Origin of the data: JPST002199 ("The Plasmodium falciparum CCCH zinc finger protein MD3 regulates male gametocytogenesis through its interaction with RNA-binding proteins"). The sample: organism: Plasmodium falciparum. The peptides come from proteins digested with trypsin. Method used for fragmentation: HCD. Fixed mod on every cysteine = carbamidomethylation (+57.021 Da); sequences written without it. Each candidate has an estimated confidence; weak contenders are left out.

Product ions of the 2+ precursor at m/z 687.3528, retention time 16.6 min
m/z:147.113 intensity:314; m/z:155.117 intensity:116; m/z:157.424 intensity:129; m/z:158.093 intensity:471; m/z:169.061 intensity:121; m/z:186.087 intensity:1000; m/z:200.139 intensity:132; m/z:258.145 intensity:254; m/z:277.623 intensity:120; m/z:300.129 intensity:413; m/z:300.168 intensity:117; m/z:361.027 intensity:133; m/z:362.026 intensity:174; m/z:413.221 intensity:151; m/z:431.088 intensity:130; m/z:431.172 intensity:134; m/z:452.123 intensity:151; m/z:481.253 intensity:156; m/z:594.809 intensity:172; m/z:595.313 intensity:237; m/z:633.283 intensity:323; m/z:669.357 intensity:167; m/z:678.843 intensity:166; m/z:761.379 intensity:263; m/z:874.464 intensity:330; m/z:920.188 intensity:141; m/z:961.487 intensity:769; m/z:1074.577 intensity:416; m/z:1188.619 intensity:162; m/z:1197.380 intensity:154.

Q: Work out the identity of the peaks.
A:
147.113	y(1)
633.283	y(5)
761.379	y(6)
874.464	y(7)
961.487	y(8)
481.253	y(8)(2+)
1074.577	y(9)
1188.619	y(10)
594.809	y(10)(2+)
186.087	b(2)
300.129	b(3)
413.221	b(4)
258.145	y(2)-H2O
169.061	b(2)-NH3
595.313	b(6)-H2O
158.093	a(2)
678.843	p-NH3(2+)

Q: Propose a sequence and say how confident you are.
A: NANLSLKNNEEK [99%]

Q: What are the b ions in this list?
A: b2, b3 and b4.

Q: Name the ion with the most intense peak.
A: It is b(2) at m/z 186.087: the first 2 residues (NA), charge 1+.

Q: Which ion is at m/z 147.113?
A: The ion at m/z 147.113 is y(1), corresponding to the last residue (K), charge 1+.